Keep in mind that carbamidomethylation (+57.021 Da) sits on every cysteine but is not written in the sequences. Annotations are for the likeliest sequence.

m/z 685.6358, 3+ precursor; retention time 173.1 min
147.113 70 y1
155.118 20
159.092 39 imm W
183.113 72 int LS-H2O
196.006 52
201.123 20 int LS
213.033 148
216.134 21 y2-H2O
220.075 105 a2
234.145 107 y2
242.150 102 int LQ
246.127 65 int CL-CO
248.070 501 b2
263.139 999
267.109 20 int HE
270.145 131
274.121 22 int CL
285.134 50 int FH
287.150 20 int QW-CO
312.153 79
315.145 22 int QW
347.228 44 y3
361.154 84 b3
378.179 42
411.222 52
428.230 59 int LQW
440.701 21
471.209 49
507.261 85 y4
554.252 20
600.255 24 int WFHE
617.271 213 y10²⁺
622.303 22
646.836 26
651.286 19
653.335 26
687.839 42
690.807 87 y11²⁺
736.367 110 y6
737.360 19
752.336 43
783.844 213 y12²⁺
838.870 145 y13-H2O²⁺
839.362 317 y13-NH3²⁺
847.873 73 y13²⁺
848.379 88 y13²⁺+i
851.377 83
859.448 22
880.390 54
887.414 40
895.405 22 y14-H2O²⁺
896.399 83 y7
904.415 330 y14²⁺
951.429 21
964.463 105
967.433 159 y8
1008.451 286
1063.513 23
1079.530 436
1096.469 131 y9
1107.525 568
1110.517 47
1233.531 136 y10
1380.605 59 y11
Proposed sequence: SCLQWFHEACTQCLSK, very high
Modified residues: only the fixed ones; Calculated monoisotopic mass: 2053.8808 Da; Precursor error: +2.3 ppm; From protein: PHD finger protein 1 (PHF1, O43189); Order not shown by the fragments: S1-C2, T11-Q12

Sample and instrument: Species sampled: Homo sapiens. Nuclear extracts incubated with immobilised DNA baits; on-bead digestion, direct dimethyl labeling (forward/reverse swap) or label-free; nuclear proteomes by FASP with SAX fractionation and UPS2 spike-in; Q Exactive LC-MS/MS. Protein cleavage by trypsin. Fragmentation = HCD.